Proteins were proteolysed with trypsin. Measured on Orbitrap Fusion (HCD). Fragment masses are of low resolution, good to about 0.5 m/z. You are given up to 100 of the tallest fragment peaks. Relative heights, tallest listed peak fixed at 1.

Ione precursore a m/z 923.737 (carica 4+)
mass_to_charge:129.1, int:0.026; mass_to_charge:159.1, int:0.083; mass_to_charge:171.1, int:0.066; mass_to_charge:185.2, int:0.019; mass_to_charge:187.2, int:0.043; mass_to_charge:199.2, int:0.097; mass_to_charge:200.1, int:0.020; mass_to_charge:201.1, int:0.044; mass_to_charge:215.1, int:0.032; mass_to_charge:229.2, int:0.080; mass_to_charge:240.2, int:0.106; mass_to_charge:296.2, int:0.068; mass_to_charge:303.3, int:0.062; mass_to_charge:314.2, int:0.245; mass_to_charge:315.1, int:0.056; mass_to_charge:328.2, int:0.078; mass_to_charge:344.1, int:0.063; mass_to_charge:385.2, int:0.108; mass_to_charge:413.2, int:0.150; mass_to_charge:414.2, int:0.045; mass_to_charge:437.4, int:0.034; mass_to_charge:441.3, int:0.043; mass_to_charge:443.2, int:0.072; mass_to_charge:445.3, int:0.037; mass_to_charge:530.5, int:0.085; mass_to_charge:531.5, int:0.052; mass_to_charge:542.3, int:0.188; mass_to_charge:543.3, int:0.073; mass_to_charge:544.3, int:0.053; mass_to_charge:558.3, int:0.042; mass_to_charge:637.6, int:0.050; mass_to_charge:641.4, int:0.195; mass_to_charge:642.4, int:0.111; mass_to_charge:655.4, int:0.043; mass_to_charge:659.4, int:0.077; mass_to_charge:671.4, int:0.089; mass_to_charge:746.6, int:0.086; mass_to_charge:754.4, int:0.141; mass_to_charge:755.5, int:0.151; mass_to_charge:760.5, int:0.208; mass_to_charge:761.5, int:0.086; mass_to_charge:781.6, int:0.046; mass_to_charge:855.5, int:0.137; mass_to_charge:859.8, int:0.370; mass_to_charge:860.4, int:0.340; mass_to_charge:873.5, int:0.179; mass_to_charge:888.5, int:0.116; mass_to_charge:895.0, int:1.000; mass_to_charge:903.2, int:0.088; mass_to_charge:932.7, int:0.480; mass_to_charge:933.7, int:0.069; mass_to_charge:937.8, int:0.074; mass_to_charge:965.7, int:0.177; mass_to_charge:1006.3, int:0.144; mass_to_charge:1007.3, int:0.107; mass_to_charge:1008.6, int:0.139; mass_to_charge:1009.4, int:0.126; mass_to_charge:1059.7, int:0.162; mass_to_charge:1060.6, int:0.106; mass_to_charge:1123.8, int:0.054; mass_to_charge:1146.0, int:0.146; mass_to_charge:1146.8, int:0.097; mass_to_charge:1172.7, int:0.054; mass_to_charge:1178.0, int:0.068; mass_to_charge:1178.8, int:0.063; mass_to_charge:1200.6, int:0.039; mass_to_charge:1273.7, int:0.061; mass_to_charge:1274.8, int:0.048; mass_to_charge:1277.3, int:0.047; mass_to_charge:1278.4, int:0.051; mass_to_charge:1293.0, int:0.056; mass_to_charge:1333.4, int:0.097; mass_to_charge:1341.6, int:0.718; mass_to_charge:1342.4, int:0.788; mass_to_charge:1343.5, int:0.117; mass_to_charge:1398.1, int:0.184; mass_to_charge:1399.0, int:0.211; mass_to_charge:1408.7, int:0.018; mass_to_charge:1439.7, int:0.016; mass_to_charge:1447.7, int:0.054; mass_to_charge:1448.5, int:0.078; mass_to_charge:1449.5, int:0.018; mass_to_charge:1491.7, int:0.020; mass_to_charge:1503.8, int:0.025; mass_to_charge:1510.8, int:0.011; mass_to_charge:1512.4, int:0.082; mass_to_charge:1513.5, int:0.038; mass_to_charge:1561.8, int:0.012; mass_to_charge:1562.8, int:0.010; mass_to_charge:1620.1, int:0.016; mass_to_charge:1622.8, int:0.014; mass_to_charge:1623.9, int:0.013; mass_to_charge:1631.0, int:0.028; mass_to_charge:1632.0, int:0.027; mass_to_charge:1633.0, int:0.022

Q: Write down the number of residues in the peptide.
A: 32 amino acid residues.

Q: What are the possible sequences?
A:
- GSIPTDVEVLPTETEIHNEPFLTLWLTQVERK [99%]

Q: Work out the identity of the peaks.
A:
y1-H2O: 129.1
immonium W: 159.1
b3-H2O: 240.2
y2: 303.3
y7²⁺: 437.4
y8²⁺: 530.5
y10²⁺: 637.6
y5-H2O: 641.4
y5: 659.4
y16³⁺: 671.4
y6: 760.5
y6 isotope: 761.5
b8-H2O: 781.6
y7-H2O: 855.5
y7: 873.5
y15²⁺: 937.8
y16²⁺: 1006.3
y25³⁺: 1008.6
y8: 1059.7
y8 isotope: 1060.6
y29³⁺: 1146.0
y9: 1172.7
y10: 1273.7
y10 isotope: 1274.8
y21²⁺: 1293.0
y22²⁺: 1341.6
y23²⁺: 1398.1
b14: 1439.7
y24²⁺: 1447.7

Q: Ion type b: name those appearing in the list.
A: b14.

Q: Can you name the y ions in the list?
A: y2, y5, y6, y7, y8, y9, y10, y15, y16, y21, y22, y23, y24, y25 and y29.